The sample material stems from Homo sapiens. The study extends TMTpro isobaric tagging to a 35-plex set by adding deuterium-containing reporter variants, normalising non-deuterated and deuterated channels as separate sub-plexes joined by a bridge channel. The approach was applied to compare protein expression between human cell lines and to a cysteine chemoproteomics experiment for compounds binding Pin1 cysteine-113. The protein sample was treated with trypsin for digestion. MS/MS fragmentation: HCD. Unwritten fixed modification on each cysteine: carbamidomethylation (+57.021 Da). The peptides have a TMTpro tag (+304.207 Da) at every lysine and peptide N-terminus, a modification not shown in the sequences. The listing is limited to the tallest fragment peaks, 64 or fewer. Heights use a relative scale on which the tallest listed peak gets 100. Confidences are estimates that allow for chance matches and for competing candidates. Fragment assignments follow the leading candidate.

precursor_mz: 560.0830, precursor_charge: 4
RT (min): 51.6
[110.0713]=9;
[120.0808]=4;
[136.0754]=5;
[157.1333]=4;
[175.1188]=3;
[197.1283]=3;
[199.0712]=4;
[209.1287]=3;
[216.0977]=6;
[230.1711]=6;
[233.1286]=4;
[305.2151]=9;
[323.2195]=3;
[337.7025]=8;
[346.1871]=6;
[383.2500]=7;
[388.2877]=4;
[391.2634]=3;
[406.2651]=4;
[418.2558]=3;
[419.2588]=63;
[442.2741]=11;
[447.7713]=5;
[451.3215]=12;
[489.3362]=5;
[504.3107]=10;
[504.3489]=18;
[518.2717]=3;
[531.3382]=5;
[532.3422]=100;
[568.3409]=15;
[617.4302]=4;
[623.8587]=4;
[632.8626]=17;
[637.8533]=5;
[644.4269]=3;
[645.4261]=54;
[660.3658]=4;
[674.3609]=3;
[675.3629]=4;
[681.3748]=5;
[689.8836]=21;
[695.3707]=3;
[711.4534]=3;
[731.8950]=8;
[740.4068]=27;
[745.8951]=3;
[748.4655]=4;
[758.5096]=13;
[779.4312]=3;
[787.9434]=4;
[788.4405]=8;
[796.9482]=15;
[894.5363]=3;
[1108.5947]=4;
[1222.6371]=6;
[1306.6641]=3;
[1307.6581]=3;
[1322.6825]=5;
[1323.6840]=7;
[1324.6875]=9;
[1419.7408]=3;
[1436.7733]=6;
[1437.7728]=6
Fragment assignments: 532.3422 = b2, 419.2588 = b1, 645.4261 = b3, 740.4068 = y10 2+, 689.8836 = y9 2+, 504.3489 = a2, 632.8626 = y8 2+, 796.9482 = y11 2+, 568.3409 = y7 2+, 758.5096 = b4, 451.3215 = y1, 504.3107 = y6 2+, 305.2151 = intact tag, 788.4405 = y11-NH3 2+, 731.8950 = y10-NH3 2+, 383.2500 = y4 2+, 216.0977 = internal TN, 447.7713 = y5 2+, 681.3748 = y9-NH3 2+, 623.8587 = y8-H2O 2+, 617.4302 = a3, 748.4655 = y4-NH3, 787.9434 = y11-H2O 2+, 391.2634 = a1, 894.5363 = y5
ID: NILLTNEQLESARK, firm
Mods: only the fixed ones; Molecular formula: C85[13C]14H171N23[15N]4O30; Theoretical neutral mass: 2236.3036 Da; Precursor mass error: -0.3 ppm; Intensity explained: 71%; Cleavages seen: 11 of 13; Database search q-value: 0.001; Protein: Sideroflexin-1 (SFXN1, Q9H9B4); Neutral mass: 2236.303 Da; Stretches of unproven order: S11-R13